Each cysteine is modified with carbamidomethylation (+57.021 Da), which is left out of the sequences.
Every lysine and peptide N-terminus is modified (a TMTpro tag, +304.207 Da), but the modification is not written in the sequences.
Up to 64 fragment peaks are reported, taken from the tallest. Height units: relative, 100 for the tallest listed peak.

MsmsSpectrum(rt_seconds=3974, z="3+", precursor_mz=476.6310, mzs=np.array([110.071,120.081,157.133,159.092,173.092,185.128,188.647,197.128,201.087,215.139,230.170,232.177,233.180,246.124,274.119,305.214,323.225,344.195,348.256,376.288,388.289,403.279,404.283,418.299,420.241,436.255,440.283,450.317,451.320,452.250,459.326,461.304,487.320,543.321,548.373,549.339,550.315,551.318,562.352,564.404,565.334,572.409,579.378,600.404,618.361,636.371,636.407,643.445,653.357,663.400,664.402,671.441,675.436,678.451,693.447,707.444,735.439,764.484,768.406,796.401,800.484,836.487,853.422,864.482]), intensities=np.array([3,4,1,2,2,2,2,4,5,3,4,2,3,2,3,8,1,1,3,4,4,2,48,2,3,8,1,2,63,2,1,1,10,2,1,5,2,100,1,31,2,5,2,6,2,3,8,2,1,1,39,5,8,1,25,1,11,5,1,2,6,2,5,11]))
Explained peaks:
157.13 → int LA-CO
173.09 → int AE-CO
185.13 → int LA
201.09 → int AE
305.21 → intact tag
376.29 → a1
404.28 → b1
451.32 → y1
487.32 → b2-CH4SO
551.32 → b2
564.40 → y2
600.40 → b3-CH4SO
636.41 → a3
664.40 → b3
671.44 → b4-CH4SO
675.44 → y3-H2O
693.45 → y3
707.44 → a4
735.44 → b4
764.48 → y4
800.48 → b5-CH4SO
836.49 → a5
864.48 → b5
Sequence: VM[+15.9949]LAELK
Confidence: firm
Mass error: -0.2 ppm

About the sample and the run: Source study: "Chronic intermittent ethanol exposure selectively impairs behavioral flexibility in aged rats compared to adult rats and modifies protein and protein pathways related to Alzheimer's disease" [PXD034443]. Taxonomy: Rattus norvegicus. The sample: material: hippocampus; time: aged (70 weeks old at start); tmt mix: ethanol gavage and water gavage rats; fraction: 14. Peptides were produced with trypsin as the protease. MS/MS acquired on Q Exactive HF.